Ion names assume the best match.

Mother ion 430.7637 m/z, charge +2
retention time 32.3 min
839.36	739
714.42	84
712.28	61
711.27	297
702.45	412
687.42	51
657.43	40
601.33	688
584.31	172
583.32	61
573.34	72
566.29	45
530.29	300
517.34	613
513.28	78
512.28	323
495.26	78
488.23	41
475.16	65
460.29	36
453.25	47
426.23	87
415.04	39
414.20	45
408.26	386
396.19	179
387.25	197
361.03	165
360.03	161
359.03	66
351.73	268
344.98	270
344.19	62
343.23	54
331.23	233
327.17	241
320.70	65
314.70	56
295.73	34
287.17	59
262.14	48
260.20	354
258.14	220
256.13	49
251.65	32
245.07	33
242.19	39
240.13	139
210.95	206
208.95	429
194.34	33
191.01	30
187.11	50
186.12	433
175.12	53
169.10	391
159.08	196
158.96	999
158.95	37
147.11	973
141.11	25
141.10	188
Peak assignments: 147.11 -> y1, 260.20 -> y2, 331.23 -> y3, 517.34 -> y5, 702.45 -> y6, 351.73 -> y6 2+, 387.25 -> y7 2+, 159.08 -> b2, 344.19 -> b3, 530.29 -> b5, 601.33 -> b6, 714.42 -> b7, 242.19 -> y2-H2O, 327.17 -> b3-NH3, 414.20 -> b4-NH3, 512.28 -> b5-H2O, 583.32 -> b6-H2O, 573.34 -> a6, 169.10 -> int. SV-H2O, 187.11 -> int. SV, 240.13 -> int. SVA-H2O, 258.14 -> int. SVA
Best match: SAK(cam)SVALK (confidence 90%)
Precursor error: +0.2 ppm; Cleavages seen: 6 of 7; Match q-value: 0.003; Source protein: Small ribosomal subunit protein uS5 (rpsE, Q6MJ29); Location: 70-77; Organism: Bdellovibrio bacteriovorus; Measured neutral mass: 859.513 Da; Order taken from the database: S4-V5

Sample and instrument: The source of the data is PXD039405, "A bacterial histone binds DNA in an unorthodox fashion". Experimental condition: organism: Bdellovibrio bacteriovorus; material: cells; extract: whole cell extract; method: Q Exactive, HCD, 120 min gradient. Peptides were generated by digestion with trypsin. Which fragmentation method? HCD.